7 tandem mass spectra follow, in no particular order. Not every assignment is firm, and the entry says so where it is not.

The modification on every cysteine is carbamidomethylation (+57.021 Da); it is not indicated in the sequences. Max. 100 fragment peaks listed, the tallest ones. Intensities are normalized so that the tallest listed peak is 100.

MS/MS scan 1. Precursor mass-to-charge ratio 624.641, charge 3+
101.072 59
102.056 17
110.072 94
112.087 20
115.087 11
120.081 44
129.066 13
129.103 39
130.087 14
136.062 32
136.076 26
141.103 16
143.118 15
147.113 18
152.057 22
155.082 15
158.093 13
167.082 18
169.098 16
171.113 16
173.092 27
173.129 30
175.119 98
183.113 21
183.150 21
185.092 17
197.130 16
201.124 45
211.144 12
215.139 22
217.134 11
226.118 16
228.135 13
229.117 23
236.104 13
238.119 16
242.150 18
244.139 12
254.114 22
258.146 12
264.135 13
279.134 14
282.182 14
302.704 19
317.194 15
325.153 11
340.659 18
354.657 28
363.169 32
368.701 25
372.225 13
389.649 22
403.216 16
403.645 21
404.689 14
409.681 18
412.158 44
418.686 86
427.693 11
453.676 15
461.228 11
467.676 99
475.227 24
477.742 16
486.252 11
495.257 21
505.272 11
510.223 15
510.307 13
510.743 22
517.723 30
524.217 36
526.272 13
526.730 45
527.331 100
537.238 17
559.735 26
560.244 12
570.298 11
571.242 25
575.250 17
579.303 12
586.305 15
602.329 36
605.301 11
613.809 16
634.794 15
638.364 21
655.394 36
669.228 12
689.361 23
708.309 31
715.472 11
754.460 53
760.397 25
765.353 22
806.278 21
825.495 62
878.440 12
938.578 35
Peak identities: 175.119: y1 | 317.194: y3 | 527.331: y5 | 655.394: y6 | 754.460: y7 | 825.495: y8 | 938.578: y9 | 244.139: b2 | 669.228: b5 | 806.278: b6 | 403.645: b6(2+) | 467.676: b7(2+) | 524.217: b8(2+) | 559.735: b9(2+) | 158.093: y1-NH3 | 510.307: y5-NH3 | 638.364: y6-NH3 | 571.242: b5-H3PO4 | 708.309: b6-H3PO4 | 354.657: b6-H3PO4(2+) | 418.686: b7-H3PO4(2+) | 475.227: b8-H3PO4(2+) | 510.743: b9-H3PO4(2+) | 282.182: int. PIA | 101.072: immonium Q | 102.056: immonium E | 110.072: immonium H | 112.087: immonium R-NH3
Match: RSS(ph)EEHQLAVQPIAAR
Certainty: 0.75
Next best: RS(ph)SEEHQLAVQPIAAR 0.25
The doubt is over which residue is modified.

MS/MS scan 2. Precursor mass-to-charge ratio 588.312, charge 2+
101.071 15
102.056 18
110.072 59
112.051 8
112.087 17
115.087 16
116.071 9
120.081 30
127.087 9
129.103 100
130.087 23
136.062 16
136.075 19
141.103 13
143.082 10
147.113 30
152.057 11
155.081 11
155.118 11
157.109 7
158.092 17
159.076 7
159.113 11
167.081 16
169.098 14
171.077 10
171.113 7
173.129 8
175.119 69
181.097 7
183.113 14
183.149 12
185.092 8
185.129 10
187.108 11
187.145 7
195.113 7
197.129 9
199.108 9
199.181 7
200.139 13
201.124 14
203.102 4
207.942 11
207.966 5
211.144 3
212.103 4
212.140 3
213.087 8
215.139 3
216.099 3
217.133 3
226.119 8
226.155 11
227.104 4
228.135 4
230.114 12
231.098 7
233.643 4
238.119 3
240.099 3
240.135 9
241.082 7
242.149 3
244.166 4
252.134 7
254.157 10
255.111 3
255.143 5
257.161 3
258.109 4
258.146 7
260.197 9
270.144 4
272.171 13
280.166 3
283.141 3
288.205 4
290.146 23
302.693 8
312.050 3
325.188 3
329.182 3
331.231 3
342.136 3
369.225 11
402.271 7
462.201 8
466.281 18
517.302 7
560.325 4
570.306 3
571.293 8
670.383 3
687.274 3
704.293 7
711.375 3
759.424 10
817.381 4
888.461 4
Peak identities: 147.113: y1 | 260.197: y2 | 331.231: y3 | 402.271: y4 | 517.302: y5 | 759.424: y7 | 888.461: y8 | 187.108: b2 | 129.103: y1-H2O | 130.087: y1-NH3 | 169.098: b2-H2O | 270.144: b3-H2O | 159.113: a2 | 102.056: immonium E
Match: VSTEELDAALK
Certainty: 0.90
Calculated mass: 1174.6081 Da
Cleavages seen: 8 of 10

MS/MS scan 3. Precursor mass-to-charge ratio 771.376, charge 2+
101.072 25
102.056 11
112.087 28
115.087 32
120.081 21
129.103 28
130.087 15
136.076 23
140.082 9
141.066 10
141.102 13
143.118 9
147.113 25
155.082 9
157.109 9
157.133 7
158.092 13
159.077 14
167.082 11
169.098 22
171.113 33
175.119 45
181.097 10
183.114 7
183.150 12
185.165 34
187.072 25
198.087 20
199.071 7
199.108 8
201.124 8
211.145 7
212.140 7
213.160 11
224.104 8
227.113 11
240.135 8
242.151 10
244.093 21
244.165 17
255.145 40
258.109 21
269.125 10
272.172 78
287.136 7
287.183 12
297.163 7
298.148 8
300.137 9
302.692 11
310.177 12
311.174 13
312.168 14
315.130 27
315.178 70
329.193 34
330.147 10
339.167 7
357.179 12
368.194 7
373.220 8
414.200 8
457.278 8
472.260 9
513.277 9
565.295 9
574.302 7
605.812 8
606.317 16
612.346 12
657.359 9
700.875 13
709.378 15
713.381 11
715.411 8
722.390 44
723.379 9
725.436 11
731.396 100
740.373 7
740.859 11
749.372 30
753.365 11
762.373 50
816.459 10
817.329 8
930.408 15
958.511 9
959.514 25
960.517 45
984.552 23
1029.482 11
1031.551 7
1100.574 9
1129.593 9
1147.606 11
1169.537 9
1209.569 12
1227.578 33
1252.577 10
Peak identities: 175.119: y1 | 272.172: y2 | 373.220: y3 | 574.302: y5 | 817.329: y6 | 930.408: y7 | 1029.482: y8 | 1227.578: y10 | 159.077: b2 | 315.178: b3 | 513.277: b5 | 612.346: b6 | 725.436: b7 | 1169.537: b10 | 157.109: y1-H2O | 158.092: y1-NH3 | 255.145: y2-NH3 | 1209.569: y10-H2O | 141.066: b2-H2O | 297.163: b3-H2O | 298.148: b3-NH3 | 1252.577: b11-H2O | 287.183: a3 | 722.390: precursor-H3PO4(2+) | 762.373: precursor-H2O(2+) | 112.087: immonium R-NH3 | 136.076: immonium Y
Match: ASRPTVLY(ph)SNTPR
Certainty: 0.95
Calculated mass: 1540.7399 Da
Cleavages seen: 9 of 12

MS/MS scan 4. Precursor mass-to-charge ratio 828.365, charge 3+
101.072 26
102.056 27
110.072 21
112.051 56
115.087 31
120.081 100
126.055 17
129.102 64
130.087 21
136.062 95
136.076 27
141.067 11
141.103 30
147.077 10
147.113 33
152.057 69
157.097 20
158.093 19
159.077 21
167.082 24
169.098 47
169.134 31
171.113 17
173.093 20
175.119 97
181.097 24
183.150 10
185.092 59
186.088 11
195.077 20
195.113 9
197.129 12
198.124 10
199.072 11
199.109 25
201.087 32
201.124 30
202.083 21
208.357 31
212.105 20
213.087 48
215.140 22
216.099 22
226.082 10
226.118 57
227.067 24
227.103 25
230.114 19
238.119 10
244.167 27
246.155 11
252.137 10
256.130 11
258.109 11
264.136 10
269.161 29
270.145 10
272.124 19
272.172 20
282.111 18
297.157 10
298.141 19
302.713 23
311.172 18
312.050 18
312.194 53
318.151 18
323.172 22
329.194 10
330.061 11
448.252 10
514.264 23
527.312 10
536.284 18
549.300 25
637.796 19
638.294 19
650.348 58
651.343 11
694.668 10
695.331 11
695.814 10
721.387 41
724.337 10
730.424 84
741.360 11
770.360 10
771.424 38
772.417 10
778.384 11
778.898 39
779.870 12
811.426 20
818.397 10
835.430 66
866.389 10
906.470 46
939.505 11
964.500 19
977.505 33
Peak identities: 175.119: y1 | 246.155: y2 | 448.252: y4 | 549.300: y5 | 650.348: y6 | 721.387: y7 | 835.430: y8 | 906.470: y9 | 977.505: y10 | 159.077: b2 | 158.093: y1-NH3 | 329.194: y3-H2O | 818.397: y8-NH3 | 141.067: b2-H2O | 269.161: b3-H2O | 270.145: b3-NH3 | 651.343: b7-H3PO4 | 212.105: int. ATG-H2O | 230.114: int. ATG | 272.124: int. AEA | 102.056: immonium E | 120.081: immonium F
Match: ASKPST(ph)PATGT(ph)FAEAANATTTTAR
Certainty: 0.25
Next best: ASKPS(ph)T(ph)PATGTFAEAANATTTTAR 0.15; ASKPST(ph)PAT(ph)GTFAEAANATTTTAR 0.15; ASKPS(ph)TPATGT(ph)FAEAANATTTTAR 0.15; something unlisted 0.30
The doubt is over which residue is modified.

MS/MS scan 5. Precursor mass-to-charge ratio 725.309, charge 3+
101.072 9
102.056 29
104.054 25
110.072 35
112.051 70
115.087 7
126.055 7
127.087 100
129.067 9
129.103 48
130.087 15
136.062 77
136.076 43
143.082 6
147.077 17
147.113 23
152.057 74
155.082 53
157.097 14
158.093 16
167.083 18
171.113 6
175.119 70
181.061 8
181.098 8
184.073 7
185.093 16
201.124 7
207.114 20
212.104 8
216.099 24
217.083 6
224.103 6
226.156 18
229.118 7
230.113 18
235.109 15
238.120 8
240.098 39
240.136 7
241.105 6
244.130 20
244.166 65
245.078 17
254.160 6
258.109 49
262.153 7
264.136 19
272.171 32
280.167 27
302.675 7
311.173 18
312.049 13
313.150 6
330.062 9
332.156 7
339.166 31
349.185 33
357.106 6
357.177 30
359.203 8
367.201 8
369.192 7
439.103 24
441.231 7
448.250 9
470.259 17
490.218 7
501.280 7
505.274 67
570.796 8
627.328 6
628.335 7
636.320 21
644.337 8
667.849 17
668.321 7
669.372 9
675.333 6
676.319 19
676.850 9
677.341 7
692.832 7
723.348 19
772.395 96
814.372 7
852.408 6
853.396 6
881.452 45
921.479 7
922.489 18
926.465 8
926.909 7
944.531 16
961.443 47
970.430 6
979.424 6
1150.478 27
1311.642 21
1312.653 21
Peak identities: 175.119: y1 | 675.333: y6 | 772.395: y7 | 570.796: y10(2+) | 692.832: y12(2+) | 814.372: y15(2+) | 155.082: b2 | 158.093: y1-NH3 | 961.443: y18-H3PO4(2+) | 127.087: a2 | 101.072: immonium Q | 102.056: immonium E
Match: GPPS(ph)QAGDEDRPDPSPTNTR
Certainty: 0.90
Calculated mass: 2172.9073 Da
Cleavages seen: 7 of 19

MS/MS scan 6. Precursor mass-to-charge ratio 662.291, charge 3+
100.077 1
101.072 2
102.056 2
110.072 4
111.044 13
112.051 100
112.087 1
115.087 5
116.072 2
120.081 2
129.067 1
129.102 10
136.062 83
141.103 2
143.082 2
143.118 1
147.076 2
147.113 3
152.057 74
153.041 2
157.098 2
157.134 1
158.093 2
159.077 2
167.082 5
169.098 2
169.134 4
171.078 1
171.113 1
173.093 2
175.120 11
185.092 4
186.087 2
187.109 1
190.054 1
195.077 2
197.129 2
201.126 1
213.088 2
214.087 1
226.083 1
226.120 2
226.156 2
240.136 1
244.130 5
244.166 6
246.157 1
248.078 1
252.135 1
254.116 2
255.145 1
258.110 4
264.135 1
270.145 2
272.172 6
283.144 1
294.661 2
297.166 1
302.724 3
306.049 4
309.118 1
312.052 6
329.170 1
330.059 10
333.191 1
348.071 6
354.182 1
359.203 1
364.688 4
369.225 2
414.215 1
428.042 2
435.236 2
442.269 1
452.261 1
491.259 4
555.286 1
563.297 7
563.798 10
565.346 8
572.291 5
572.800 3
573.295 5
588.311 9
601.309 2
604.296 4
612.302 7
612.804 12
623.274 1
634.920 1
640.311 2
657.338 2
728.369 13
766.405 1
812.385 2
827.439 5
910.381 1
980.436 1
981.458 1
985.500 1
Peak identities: 175.120: y1 | 246.157: y2 | 333.191: y3 | 491.259: y5 | 588.311: y6 | 294.661: y6(2+) | 158.093: y1-NH3 | 657.338: y7-H3PO4 | 329.170: y7-H3PO4(2+) | 728.369: y8-H3PO4 | 364.688: y8-H3PO4(2+) | 827.439: y9-H3PO4 | 985.500: y11-H3PO4 | 258.110: b3-H2O | 147.076: a2 | 112.087: immonium R-NH3
Match: SSTPANAADSSAVAS(ph)PSASAR
Certainty: 0.90
Calculated mass: 1983.8535 Da
Cleavages seen: 5 of 20

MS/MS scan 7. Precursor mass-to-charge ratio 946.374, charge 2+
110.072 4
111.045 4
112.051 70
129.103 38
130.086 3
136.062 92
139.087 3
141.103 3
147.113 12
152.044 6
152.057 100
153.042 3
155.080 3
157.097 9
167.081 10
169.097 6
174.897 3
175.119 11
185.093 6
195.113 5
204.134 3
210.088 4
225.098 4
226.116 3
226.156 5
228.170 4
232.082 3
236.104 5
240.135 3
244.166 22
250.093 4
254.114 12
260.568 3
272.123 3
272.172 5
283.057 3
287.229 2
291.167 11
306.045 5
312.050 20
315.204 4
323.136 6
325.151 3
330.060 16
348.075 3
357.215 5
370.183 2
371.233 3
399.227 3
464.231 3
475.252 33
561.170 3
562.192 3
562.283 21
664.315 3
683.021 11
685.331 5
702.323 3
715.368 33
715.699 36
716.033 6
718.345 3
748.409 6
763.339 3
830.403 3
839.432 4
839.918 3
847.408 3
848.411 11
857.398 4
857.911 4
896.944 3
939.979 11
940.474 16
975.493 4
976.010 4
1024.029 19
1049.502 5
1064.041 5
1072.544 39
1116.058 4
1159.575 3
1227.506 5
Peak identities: 147.113: y1 | 204.134: y2 | 291.167: y3 | 475.252: y5 | 562.283: y6 | 1049.502: y11 | 129.103: y1-H2O | 130.086: y1-NH3 | 240.135: b3-H2O | 464.231: b5-H3PO4 | 110.072: immonium H
Match: LGSS(ph)HS(ph)NADSTLSPSSGK
Certainty: 0.45
Next best: LGS(ph)SHS(ph)NADSTLSPSSGK 0.35; something unlisted 0.20
The doubt is over which residue is modified.

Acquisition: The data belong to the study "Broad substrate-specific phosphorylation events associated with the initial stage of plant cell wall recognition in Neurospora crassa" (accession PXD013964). Species of origin: Neurospora crassa. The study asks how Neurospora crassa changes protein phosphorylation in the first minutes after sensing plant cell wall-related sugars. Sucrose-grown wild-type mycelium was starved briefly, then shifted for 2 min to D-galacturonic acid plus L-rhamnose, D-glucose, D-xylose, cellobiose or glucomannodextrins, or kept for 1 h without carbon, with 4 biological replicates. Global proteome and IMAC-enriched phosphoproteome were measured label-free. The digest was prepared with trypsin. Which instrument? Q Exactive.